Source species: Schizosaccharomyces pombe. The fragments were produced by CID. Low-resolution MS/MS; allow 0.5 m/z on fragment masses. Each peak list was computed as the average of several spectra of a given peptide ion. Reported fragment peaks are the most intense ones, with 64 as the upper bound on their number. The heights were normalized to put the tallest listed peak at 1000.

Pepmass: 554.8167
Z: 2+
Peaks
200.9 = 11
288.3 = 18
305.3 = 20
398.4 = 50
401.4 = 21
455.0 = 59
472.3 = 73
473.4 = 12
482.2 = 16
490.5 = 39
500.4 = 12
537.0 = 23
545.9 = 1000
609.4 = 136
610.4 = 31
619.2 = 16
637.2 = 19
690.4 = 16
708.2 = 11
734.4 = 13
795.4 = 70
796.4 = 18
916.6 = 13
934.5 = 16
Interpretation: EALWHAIIR
Confidence in the match: confident, 99%
Modifications: none
Molecular formula: C52H81N15O12
Share of listed intensity explained: 84%
Interpreted peaks: y6^2 398.4 | y3 401.4 | y7^2 455.0 | y8^2 490.5 | prec-18^2 545.9 | y5 609.4 | y5 isotope 610.4 | y6 795.4 | y6 isotope 796.4 | b8 934.5